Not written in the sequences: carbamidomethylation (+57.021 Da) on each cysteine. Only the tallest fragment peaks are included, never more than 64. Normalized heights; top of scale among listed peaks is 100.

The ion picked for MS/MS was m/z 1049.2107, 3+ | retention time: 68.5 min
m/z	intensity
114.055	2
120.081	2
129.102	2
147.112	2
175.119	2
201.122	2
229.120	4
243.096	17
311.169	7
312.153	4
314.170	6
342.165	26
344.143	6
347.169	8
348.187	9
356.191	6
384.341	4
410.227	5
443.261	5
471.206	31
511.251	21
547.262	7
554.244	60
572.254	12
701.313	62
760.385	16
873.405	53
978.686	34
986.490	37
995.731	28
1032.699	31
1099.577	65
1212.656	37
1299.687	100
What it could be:
  [+42.0106]-AEVETFAFQAEINQLLSLIINTFYSNK, near certain, 99%
Mods: acetylation on the N-terminus; Chemical formula: C145H221N33O45; Monoisotopic mass: 3144.6019 Da; Mass error: +2.6 ppm
Interpreted peaks:
| m/z | ion |
|---|---|
| 114.055 | b1 |
| 120.081 | imm F |
| 129.102 | y1-H2O |
| 147.112 | y1 |
| 201.122 | internal LS |
| 229.120 | internal EV |
| 243.096 | b2 |
| 314.170 | a3 |
| 342.165 | b3 |
| 347.169 | internal AFQ |
| 348.187 | y3 |
| 356.191 | internal INQ |
| 471.206 | b4 |
| 511.251 | y4 |
| 554.244 | b5-H2O |
| 572.254 | b5 |
| 701.313 | b6-H2O |
| 873.405 | y7 |
| 986.490 | y8 |
| 1099.577 | y9 |
| 1212.656 | y10 |
| 1299.687 | y11 |

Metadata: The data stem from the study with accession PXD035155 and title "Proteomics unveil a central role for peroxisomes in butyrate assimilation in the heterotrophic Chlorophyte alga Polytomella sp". The sample is from Polytomella sp. SAG 198.80. Conditions of this sample: strain: SAG 198.80; material: cells; medium: HAP medium with acetate (1 gC/L); time: exponential growth phase. Digest: trypsin. Acquisition was done on Q Exactive HF.